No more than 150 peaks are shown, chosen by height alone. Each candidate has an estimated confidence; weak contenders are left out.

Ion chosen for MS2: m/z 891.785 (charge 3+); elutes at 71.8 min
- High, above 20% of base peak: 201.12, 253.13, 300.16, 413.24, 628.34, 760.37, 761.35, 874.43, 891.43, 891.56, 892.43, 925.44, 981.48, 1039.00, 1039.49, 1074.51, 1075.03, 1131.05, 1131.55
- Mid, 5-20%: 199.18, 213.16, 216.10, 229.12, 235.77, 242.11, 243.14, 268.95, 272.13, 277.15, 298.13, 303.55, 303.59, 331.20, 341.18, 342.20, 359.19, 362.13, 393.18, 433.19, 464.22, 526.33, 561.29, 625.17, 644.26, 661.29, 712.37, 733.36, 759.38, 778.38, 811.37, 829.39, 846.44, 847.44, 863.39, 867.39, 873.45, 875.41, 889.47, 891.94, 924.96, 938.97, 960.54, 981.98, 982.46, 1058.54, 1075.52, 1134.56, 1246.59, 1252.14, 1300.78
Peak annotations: 561.29 -> y(4)+; 889.47 -> y(7)+; 811.37 -> y(13)++; 875.41 -> y(14)++; 924.96 -> y(15)++; 981.48 -> y(16)++; 1039.00 -> y(17)++; 1074.51 -> y(18)++; 1131.05 -> y(19)++; 1252.14 -> y(21)++; 300.16 -> b(3)+; 413.24 -> b(4)+; 526.33 -> b(5)+; 981.98 -> y(16)++ isotope; 1039.49 -> y(17)++ isotope; 1131.55 -> y(19)++ isotope
Best candidate: AVELLADIVQNC[Propionamide]SLEDSQIEKER - 99%
Molecular formula: C112H189N31O42S | Calculated monoisotopic mass: 2672.3327 Da | Protein: Cytochrome b-c1 complex subunit 1, mitochondrial (UQCRC1, P31800) | Residues whose order the peaks leave open: A1-V2, N11-D16, S17-I19, E20-R23

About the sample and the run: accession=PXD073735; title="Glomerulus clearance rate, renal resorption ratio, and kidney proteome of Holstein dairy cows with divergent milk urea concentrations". The sample was obtained from Bos taurus. The sample: strain: German Holstein; material: kidney cortex and medulla; medium: total mixed ration, 15% crude protein. Cleavage enzyme: trypsin. The instrument was Q Exactive HF.